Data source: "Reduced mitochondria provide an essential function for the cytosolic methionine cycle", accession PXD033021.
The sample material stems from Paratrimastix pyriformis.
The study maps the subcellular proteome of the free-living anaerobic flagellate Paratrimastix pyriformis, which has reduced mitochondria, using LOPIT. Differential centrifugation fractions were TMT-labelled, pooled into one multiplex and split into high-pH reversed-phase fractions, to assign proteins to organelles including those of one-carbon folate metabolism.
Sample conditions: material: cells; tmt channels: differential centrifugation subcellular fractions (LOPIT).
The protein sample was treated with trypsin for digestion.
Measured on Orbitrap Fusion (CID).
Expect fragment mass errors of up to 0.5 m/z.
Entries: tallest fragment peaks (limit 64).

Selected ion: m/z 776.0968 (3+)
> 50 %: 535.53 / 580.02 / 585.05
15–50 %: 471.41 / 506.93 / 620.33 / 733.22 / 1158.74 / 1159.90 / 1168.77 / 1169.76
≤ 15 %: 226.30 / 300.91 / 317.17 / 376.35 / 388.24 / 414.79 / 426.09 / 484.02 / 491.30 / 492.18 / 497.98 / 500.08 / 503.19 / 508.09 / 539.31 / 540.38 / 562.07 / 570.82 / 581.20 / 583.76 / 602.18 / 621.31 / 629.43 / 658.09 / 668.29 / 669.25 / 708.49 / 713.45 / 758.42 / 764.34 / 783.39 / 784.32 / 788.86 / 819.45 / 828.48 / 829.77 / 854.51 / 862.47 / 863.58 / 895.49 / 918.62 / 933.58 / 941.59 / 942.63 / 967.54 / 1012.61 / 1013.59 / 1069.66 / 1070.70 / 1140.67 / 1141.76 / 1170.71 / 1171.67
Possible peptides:
  [TMT6plex]-C[Carbamidomethyl]LPIDLAGVPQAELEDK[TMT6plex]	0.99
Modified residues: a TMT 6/10/11-plex tag on the N-terminus, carbamidomethylation on C1 and a TMT 6/10/11-plex tag on K17; Formula: C97[13C]8H174N22[15N]2O32S; Precursor error: +1.3 ppm; Intensity explained: 83%; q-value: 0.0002; Taxon: Paratrimastix pyriformis; Measured neutral mass: 2325.269 Da; Order taken from the database: C1-L2, P3-I4, P10-Q11, E13-L14
Ion assignments: 376.35 is y1+, 491.30 is y2+, 620.33 is y3+, 862.47 is y5+, 933.58 is y6+, 1158.74 is y8+, 580.02 is y8++, 629.43 is y9++, 658.09 is y10++, 503.19 is b2+, 713.45 is b4+, 828.48 is b5+, 941.59 is b6+, 471.41 is b6++, 1012.61 is b7+, 506.93 is b7++, 1069.66 is b8+, 535.53 is b8++, 1168.77 is b9+, 585.05 is b9++, 733.22 is b12++, 918.62 is b15++, 570.82 is y8-H2O++, 492.18 is y2+ isotope, 621.31 is y3+ isotope, 863.58 is y5+ isotope, 942.63 is b6+ isotope, 1013.59 is b7+ isotope, 1070.70 is b8+ isotope, 1159.90 is y8+ isotope, 1169.76 is b9+ isotope